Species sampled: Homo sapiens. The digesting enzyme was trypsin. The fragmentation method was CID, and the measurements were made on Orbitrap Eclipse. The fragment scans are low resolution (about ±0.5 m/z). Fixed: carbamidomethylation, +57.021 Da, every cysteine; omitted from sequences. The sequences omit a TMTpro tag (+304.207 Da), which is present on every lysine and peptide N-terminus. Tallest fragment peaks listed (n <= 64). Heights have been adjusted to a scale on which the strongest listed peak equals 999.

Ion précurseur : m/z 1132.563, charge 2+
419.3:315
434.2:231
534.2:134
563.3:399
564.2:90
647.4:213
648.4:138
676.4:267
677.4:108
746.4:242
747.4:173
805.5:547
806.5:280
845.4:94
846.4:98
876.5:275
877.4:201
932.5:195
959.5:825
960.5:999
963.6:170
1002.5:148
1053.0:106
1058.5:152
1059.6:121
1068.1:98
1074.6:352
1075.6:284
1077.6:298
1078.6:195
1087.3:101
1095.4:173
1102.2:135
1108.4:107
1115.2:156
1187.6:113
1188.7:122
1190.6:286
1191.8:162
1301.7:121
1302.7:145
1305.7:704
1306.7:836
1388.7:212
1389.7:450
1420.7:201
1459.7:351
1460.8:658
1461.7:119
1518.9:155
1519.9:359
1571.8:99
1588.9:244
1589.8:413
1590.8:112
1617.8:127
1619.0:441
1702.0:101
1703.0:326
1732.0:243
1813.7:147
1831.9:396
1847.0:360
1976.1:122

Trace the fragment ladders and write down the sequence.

The precursor at m/z 1132.563 with charge 2+ has a neutral mass of 2263.111 Da.

The y ladder begins at 19.018 (water plus a proton) and is read from the C-terminus:
y ion 419.3: +400.3 = an unread stretch
y ion 534.2: +114.9 = D
y ion 647.4: +113.2 = L/I
y ion 746.4: +99.0 = V
y ion 845.4: +99.0 = V
y ion 959.5: +114.1 = N
y ion 1074.6: +115.1 = D
y ion 1187.6: +113.0 = L/I
y ion 1301.7: +114.1 = N
y ion 1388.7: +87.0 = S
y ion 1459.7: +71.0 = A
y ion 1588.9: +129.2 = E
y ion 1702.0: +113.1 = L/I
Taking the last y ion from MH+ leaves 562.1 = perhaps E + E, after taking off the terminal +304.21

b series, reading in from the N-terminus, initial value a proton (1.007):
b1 434.2: +433.2 = E with the terminal +304.21
b2 563.3: +129.1 = E
b3 676.4: +113.1 = L/I
b4 805.5: +129.1 = E
b5 876.5: +71.0 = A
b6 963.6: +87.1 = S
b7 1077.6: +114.0 = N
b8 1190.6: +113.0 = L/I
b9 1305.7: +115.1 = D
b11 1518.9: +213.2 = a gap (could be G + R, or N + V, in either order)
b12 1617.8: +98.9 = V

Combined: EELEASNLDNVVLD[400.3]. These steps give only the mass of each gap. I and L are not distinguished.

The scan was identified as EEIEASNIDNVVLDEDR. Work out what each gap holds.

400.3: EDR, 400.171 by calculation
Peptide mass: 2263.114 Da (calculated).

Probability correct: 99%
Interpreted peaks: 419.3 -> y3+, 534.2 -> y4+, 647.4 -> y5+, 746.4 -> y6+, 845.4 -> y7+, 959.5 -> y8+, 1074.6 -> y9+, 1187.6 -> y10+, 1301.7 -> y11+, 1388.7 -> y12+, 1459.7 -> y13+, 1588.9 -> y14+, 1702.0 -> y15+, 434.2 -> b1+, 563.3 -> b2+, 676.4 -> b3+, 805.5 -> b4+, 876.5 -> b5+, 963.6 -> b6+, 1077.6 -> b7+, 1190.6 -> b8+, 1305.7 -> b9+, 1518.9 -> b11+, 1617.8 -> b12+, 1571.8 -> y14-NH3+, 564.2 -> b2+ isotope, 677.4 -> b3+ isotope, 806.5 -> b4+ isotope, 1075.6 -> y9+ isotope, 1078.6 -> b7+ isotope, 1191.8 -> b8+ isotope